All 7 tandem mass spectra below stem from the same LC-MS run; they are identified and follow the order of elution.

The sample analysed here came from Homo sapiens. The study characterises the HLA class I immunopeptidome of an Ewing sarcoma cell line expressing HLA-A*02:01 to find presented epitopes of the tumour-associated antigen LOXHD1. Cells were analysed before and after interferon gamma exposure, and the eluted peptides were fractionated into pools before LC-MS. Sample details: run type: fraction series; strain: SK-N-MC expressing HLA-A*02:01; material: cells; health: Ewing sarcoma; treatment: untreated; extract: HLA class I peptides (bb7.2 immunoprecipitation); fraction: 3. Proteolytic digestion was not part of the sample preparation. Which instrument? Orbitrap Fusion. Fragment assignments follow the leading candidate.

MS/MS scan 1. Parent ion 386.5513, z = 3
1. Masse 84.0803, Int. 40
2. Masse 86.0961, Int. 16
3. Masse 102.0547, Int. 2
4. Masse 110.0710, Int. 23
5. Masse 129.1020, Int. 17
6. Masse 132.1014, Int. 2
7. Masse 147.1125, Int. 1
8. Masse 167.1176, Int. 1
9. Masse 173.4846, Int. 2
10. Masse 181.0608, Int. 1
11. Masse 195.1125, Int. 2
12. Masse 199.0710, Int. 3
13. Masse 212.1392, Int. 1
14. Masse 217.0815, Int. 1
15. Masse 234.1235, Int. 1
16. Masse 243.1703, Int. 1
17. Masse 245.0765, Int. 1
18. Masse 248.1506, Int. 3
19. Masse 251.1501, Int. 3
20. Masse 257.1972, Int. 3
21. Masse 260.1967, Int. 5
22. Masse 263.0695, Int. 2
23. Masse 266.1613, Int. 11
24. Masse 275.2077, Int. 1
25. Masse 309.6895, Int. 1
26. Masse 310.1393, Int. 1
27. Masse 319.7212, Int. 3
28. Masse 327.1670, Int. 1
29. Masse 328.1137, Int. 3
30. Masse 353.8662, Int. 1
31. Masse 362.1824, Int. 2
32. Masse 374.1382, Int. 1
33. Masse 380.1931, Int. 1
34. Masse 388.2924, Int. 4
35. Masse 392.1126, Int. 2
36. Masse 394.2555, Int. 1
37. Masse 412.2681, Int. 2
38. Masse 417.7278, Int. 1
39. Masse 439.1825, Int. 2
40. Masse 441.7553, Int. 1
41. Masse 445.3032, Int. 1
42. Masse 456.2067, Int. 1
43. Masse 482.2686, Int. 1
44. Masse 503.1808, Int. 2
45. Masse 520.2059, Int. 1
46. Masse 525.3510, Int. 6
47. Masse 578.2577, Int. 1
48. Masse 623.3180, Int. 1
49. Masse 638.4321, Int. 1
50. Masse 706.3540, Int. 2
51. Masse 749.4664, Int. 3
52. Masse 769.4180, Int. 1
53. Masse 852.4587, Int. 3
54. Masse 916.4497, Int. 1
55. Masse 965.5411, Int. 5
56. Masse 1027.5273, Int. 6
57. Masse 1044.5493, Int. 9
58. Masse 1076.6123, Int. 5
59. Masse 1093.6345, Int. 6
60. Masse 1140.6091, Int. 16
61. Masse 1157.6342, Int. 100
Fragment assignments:
ion	m/z
precursor	1157.6342
immonium K-NH3	84.0803
immonium H	110.0710
immonium L/I	86.0961
y4	525.3510
y8-CH4SO	965.5411
y2	260.1967
y3	388.2924
y6-H2O	749.4664
y5++	319.7212
b6-CH4SO	706.3540
y1	132.1014
b4-NH3	503.1808
immonium E	102.0547
y5	638.4321
b2-CH4SO	212.1392
b4	520.2059
b3-CH4SO	327.1670
b3-NH3	374.1382
y7++	441.7553
b4-CH4SO	456.2067
y2-NH3	243.1703
Possible identities:
* KM(ox)DELHKKL | 0.99
Modifications: oxidation on M2; Explained intensity: 64%

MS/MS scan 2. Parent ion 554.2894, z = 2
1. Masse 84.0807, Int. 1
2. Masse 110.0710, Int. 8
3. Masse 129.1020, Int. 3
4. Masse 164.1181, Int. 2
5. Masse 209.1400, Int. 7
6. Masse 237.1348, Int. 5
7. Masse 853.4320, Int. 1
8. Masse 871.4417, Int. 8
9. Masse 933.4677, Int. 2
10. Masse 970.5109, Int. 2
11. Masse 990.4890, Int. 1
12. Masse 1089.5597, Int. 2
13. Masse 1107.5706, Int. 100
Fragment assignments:
ion	m/z
precursor	1107.5706
y8	871.4417
immonium H	110.0710
a2	209.1400
b2	237.1348
y9	970.5109
b8	933.4677
y8-H2O	853.4320
b9	990.4890
immonium K-NH3	84.0807
Possible identities:
* HVWSGHTKGV | 0.90
Modifications: none; Explained intensity: 96%

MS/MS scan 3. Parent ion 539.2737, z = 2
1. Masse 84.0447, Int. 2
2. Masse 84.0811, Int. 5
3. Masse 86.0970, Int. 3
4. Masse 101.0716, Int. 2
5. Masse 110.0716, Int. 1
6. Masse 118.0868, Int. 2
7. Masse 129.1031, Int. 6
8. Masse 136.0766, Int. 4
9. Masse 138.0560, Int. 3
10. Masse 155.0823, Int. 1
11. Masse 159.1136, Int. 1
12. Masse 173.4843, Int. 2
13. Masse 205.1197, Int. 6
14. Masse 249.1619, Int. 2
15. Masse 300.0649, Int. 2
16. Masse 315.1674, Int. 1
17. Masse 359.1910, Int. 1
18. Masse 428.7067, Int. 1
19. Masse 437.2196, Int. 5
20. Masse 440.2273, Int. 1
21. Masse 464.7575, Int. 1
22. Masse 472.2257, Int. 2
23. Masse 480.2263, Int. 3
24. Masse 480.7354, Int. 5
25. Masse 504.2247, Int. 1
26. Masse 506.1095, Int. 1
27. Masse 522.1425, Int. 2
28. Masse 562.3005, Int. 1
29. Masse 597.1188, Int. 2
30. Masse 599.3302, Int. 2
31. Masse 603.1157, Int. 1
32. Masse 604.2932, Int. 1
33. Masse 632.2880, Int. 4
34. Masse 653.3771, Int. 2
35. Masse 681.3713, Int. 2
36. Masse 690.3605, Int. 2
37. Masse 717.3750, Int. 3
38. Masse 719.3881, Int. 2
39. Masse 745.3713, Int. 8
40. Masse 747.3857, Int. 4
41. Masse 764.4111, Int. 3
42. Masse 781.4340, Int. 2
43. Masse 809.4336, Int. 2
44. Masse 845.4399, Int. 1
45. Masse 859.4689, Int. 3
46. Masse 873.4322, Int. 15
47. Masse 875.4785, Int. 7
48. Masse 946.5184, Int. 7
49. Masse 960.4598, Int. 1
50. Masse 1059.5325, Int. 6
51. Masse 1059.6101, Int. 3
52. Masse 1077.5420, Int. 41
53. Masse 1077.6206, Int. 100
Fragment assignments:
ion	m/z
precursor	1077.5420
b7	873.4322
b6	745.3713
y2	205.1197
b7++	437.2196
b8++	480.7354
b5	632.2880
immonium L/I	86.0970
y7	859.4689
a6	717.3750
immonium Q	101.0716
b7-CH4SO	809.4336
y1	118.0868
immonium E-H2O	84.0447
b6-CH4SO	681.3713
b8-NH3++	472.2257
b4	504.2247
b7-NH3++	428.7067
b4-CH4SO	440.2273
a5	604.2932
b8	960.4598
b2-CH4SO	155.0823
y3-H2O	315.1674
a7	845.4399
Possible identities:
* AM(ox)ERQLQSV | 0.99
Modifications: oxidation on M2; Explained intensity: 40%

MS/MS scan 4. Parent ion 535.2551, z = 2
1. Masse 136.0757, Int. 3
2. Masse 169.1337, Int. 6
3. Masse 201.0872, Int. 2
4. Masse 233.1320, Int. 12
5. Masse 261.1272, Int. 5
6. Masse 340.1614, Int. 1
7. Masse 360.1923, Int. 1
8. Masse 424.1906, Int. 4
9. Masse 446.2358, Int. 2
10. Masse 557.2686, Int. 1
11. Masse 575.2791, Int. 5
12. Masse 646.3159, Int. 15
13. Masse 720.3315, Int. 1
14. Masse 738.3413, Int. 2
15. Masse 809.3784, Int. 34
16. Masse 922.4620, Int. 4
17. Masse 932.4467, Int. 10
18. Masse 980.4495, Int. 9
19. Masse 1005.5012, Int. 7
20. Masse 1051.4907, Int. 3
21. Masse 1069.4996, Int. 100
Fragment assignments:
ion	m/z
precursor	1069.4996
y7	809.3784
y6	646.3159
a2	233.1320
b8	980.4495
b2	261.1272
y5	575.2791
y8	922.4620
b3	424.1906
immonium Y	136.0757
y4	446.2358
y2-H2O	201.0872
y5-H2O	557.2686
b3-CH4SO	360.1923
Possible identities:
* M(ox)LYAERAEA | 0.99
Modifications: oxidation on M1; Explained intensity: 86%

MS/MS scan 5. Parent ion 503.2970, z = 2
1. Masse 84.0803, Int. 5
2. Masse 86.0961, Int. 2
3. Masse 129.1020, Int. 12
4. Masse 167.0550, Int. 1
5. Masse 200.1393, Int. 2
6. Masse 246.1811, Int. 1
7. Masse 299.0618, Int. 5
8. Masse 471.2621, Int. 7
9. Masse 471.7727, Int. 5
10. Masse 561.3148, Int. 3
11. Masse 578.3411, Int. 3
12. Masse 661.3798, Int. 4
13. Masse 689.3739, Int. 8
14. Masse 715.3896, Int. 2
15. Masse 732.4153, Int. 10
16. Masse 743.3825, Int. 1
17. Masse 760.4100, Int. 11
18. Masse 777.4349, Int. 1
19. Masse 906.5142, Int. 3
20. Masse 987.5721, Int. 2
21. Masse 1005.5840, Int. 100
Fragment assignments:
ion	m/z
precursor	1005.5840
b7	760.4100
y7-H2O	732.4153
b6	689.3739
immonium K-NH3	84.0803
a6	661.3798
b5	561.3148
y2	246.1811
b7-NH3	743.3825
Possible identities:
* RVFTGQAKV | 0.90
Modifications: none; Explained intensity: 76%

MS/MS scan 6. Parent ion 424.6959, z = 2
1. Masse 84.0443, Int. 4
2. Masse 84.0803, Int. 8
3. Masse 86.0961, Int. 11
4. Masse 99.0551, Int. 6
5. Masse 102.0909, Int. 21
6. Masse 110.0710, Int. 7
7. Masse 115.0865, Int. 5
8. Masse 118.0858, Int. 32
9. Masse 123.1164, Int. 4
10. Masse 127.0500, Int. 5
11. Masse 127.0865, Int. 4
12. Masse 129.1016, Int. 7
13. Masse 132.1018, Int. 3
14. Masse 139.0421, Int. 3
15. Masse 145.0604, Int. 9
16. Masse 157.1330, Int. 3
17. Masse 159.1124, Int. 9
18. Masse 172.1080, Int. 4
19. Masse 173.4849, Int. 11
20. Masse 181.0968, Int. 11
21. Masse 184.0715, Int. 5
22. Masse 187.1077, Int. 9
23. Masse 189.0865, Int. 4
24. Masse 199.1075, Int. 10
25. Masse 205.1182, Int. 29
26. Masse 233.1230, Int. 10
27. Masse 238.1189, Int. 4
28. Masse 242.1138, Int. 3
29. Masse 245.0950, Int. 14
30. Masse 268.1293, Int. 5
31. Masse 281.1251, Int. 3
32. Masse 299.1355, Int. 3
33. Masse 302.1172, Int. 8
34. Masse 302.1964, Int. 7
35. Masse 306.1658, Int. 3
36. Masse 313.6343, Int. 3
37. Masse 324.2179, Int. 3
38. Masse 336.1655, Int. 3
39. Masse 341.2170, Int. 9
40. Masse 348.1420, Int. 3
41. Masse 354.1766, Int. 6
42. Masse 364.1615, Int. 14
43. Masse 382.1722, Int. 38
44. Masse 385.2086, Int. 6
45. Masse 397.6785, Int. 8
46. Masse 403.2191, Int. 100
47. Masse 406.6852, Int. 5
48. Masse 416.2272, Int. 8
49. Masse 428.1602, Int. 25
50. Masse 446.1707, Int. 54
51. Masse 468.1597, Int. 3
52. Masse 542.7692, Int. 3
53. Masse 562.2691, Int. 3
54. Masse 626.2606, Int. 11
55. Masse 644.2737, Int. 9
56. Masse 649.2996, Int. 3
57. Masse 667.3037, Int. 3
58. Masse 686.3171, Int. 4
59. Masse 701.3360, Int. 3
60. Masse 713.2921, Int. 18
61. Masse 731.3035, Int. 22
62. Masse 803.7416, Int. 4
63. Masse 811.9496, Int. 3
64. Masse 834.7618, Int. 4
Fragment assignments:
ion	m/z
y4	403.2191
b5	446.1707
b5-CH4SO	382.1722
y1	118.0858
y2	205.1182
b5-H2O	428.1602
b8	731.3035
b8-H2O	713.2921
PM(ox) internal	245.0950
PT-H2O internal	181.0968
b7-H2O	626.2606
PT internal	199.1075
y2-H2O	187.1077
b7	644.2737
b2	145.0604
GPM(ox) internal	302.1172
y4-H2O	385.2086
b2-H2O	127.0500
b3-H2O	184.0715
TS internal	189.0865
y7-H2O	686.3171
SGP internal	242.1138
b8-CH4SO	667.3037
b4-H2O	281.1251
b4	299.1355
y3	306.1658
Possible identities:
* GSGPM(ox)PTSV | 0.99
Modifications: oxidation on M5; Explained intensity: 66%

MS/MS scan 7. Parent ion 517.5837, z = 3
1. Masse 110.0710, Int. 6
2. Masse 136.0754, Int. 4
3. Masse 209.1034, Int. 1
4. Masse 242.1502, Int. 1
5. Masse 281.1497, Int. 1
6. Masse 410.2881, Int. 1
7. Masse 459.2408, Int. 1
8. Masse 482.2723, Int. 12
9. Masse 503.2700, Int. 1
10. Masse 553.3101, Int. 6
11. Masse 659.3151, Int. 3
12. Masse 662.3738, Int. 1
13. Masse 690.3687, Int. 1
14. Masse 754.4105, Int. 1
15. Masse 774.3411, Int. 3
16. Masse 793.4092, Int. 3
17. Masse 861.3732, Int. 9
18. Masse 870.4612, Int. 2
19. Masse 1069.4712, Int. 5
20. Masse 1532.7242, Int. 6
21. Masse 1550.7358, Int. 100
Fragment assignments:
ion	m/z
precursor	1550.7358
b4	482.2723
y7	861.3732
b5	553.3101
immonium H	110.0710
y9	1069.4712
immonium Y	136.0754
y6	774.3411
y5	659.3151
a6	662.3738
b6	690.3687
Possible identities:
* RLPDAHSDYARYS | 0.90
Modifications: none; Explained intensity: 88%